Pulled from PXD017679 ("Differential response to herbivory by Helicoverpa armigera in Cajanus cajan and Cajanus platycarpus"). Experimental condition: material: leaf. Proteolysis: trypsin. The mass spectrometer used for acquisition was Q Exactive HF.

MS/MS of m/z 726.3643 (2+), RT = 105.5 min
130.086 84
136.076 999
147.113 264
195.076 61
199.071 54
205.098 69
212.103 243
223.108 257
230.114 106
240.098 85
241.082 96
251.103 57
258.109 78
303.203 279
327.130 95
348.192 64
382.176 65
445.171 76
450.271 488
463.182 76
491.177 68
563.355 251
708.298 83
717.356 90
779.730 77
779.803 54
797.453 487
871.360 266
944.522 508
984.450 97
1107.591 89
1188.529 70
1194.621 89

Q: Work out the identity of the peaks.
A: 147.113: y1, 303.203: y3, 450.271: y4, 563.355: y5, 797.453: y7, 944.522: y8, 1107.591: y9, 1194.621: y10, 258.109: b2, 130.086: y1-NH3, 240.098: b2-H2O, 241.082: b2-NH3, 327.130: b3-H2O, 491.177: b4-NH3, 708.298: b6-H2O, 871.360: b7-H2O, 984.450: b8-H2O, 1188.529: b10-H2O, 230.114: a2, 717.356: prec-H2O²⁺, 205.098: internal FG, 223.108: internal SY-CO, 251.103: internal SY, 348.192: internal AYL, 382.176: internal YFA, 136.076: imm Y

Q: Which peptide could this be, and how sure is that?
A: QESYFAYLFGVK
Estimated probability: 0.99

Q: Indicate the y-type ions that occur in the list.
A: y1, y3, y4, y5, y7, y8, y9 and y10.